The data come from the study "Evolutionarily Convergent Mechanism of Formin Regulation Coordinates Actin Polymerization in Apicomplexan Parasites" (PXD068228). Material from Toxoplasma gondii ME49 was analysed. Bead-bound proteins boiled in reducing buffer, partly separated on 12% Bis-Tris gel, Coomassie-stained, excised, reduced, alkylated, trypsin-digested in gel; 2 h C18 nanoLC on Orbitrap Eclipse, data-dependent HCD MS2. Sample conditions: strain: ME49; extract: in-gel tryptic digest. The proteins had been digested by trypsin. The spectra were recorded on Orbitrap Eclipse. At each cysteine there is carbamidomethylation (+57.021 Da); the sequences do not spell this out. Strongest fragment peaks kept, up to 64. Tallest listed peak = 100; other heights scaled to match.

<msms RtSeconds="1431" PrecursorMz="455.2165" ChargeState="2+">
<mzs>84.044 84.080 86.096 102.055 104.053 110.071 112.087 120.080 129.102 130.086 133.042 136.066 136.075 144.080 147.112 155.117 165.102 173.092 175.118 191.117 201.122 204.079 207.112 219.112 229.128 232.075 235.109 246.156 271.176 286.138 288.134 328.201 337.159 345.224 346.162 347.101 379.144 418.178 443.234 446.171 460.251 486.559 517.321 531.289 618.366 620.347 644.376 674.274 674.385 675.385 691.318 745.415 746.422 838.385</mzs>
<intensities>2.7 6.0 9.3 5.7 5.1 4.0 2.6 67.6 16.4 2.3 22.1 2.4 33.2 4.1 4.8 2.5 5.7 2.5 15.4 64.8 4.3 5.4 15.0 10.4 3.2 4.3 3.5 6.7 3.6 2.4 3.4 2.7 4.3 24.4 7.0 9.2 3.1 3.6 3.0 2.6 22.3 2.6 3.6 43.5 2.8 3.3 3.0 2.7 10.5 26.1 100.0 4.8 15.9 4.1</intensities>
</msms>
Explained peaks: 175.12 is y1, 246.16 is y2, 345.22 is y3, 460.25 is y4, 531.29 is y5, 691.32 is y6, 346.16 is y6^2, 838.39 is y7, 219.11 is b2, 379.14 is b3, 229.13 is y2-NH3, 328.20 is y3-NH3, 337.16 is y6-H2O^2, 191.12 is a2, 204.08 is internal CA-CO, 232.08 is internal CA, 286.14 is internal ADV, 347.10 is internal CAD, 446.17 is internal CADV, 112.09 is immonium R-NH3, 120.08 is immonium F, 133.04 is immonium C(cam)
Putative peptide: AFCADVAR [high, 99%]
Modified residues: only the fixed ones; Precursor mass error: +1.1 ppm; Explained intensity: 66%; Protein's organism: Toxoplasma gondii